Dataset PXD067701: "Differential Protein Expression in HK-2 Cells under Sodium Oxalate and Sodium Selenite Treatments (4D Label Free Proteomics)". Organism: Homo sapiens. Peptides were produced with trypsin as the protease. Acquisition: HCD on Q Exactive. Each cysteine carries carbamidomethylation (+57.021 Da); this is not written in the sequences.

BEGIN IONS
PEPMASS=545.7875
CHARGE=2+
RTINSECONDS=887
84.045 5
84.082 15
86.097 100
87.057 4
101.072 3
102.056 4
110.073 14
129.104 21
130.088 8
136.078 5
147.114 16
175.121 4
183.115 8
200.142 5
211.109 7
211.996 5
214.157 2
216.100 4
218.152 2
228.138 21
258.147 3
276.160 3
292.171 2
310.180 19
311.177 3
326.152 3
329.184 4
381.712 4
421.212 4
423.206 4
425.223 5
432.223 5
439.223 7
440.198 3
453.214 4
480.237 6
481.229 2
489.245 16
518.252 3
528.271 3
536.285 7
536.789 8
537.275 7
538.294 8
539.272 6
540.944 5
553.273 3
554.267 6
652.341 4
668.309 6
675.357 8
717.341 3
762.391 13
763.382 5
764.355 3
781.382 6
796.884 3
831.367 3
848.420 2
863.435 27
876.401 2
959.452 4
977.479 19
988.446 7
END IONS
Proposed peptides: {"KAEVHESYK": "fairly high", "KAEVHSEYK": "very low"}
Elemental formula: C48H75N13O16
Monoisotopic mass: 1089.5455 Da
Protein: Peroxisomal acyl-coenzyme A oxidase 1 (ACOX1, Q15067)
Location: 643-651
Protein's organism: Homo sapiens
Cleavage: one end was not made by the enzyme
Residues whose order the peaks leave open: K1-A2, V4-S7
Peaks accounted for, taking the likeliest candidate:
- 84.045: immonium E-18
- 84.082: immonium K-17
- 102.056: immonium E
- 110.073: immonium H
- 129.104: y1-18
- 130.088: y1-17
- 136.078: immonium Y
- 147.114: y1
- 183.115: b2-17
- 200.142: b2
- 292.171: y2-18
- 310.180: y2
- 311.177: b3-18
- 329.184: b3
- 453.214: int VHES
- 536.789: parent-18(2+)
- 537.275: parent-17(2+)
- 762.391: y6
- 763.382: b7-18
- 764.355: b7-17
- 781.382: b7